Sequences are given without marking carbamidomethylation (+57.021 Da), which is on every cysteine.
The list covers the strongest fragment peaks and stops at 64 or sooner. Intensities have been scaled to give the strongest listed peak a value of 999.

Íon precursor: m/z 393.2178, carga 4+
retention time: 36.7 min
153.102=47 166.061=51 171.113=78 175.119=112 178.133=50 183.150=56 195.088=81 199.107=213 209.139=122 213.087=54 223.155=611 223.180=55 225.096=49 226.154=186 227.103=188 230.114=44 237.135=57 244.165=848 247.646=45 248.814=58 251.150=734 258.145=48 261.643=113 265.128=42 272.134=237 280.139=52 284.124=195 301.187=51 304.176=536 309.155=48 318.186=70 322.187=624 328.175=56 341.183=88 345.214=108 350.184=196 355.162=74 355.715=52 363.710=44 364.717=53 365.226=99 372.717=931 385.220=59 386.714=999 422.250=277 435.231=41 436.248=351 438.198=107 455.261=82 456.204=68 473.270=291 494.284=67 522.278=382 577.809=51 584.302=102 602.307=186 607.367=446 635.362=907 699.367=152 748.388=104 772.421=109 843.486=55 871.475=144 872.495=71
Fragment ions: b6++ = 386.714; b5 = 635.362; y2 = 244.165; int IH = 251.150; int IH-CO = 223.155; a5 = 607.367; b4 = 522.278; b7++ = 436.248; y5 = 473.270; b2 = 272.134; int TP = 199.107; y7++ = 350.184; int PEG = 284.124; int PE = 227.103; y2-H2O = 226.154; y6 = 602.307; y7 = 699.367; b7 = 871.475; int HV-CO = 209.139; b4++ = 261.643; b6 = 772.421; y3 = 345.214; y6-H2O = 584.302; y7-H2O++ = 341.183; y5-H2O = 455.261; int TP-CO = 171.113; int PEGA = 355.162; b5++ = 318.186; a4 = 494.284; b3 = 385.220; int HV = 237.135; b10++ = 577.809; b6+++ = 258.145; int GAT = 230.114
Call: RDIHIHVPEGATPK
Match confidence: 99%
Mass error: -0.1 ppm
Share of listed intensity explained: 68%
Backbone bonds with an ion: 11 of 13
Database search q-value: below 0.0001
From protein: Lon protease (lon, Q1LM64)
Position in protein: 664-677
Stretches of unproven order: R1-D2, P13-K14

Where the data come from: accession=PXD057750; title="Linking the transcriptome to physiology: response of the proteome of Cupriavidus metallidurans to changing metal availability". Source species: Cupriavidus metallidurans CH34. Proteolytic enzyme: trypsin. Instrument used: Orbitrap Exploris 480. Fragmentation used: HCD.